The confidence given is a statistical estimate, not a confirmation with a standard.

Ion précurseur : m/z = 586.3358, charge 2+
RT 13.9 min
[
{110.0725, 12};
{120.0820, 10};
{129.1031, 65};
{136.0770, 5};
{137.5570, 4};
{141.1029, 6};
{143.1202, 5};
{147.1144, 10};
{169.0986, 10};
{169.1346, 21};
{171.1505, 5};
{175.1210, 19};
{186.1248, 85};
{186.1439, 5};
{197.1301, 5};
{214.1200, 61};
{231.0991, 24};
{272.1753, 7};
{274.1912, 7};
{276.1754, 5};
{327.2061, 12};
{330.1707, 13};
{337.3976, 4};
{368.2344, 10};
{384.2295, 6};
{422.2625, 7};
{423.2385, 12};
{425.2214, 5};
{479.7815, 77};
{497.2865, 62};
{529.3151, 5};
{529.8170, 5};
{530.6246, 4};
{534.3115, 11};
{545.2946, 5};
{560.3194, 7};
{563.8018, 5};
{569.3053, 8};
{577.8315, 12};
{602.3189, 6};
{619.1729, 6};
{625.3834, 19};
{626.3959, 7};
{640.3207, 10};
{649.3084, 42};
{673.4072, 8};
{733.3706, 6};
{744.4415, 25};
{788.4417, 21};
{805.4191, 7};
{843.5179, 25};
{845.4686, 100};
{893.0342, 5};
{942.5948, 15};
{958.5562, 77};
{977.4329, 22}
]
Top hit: NVLGYKPQPR (secure)
Chemical formula: C53H86N16O14
Monoisotopic mass: 1170.6509 Da
Mass error: +5.2 ppm
Share of listed intensity explained: 56%
Backbone bonds with an ion: 8 of 9
Peptide ends: one end was not made by the enzyme
Assignments:
175.12 → y_1
272.18 → y_2
497.29 → y_4
625.38 → y_5
788.44 → y_6
845.47 → y_7
423.24 → y_7^2
958.56 → y_8
479.78 → y_8^2
529.32 → y_9^2
214.12 → b_2
327.21 → b_3
384.23 → b_4
186.12 → a_2
577.83 → prec-17^2
136.08 → imm Y
529.82 → y_9^2 iso1

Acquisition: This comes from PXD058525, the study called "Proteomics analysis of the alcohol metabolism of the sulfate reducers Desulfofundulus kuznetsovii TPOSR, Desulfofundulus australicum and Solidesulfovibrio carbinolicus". Sample details: material: cells; genotype: wild type; treatment: electron donor: ethanol; dose: 20 mM; medium: sulfate basal medium with cobalt and vitamin B12; time: mid-exponential phase. The peptides result from digestion with trypsin. Mass spectrometer: Orbitrap Exploris 480. Fragmentation method: HCD.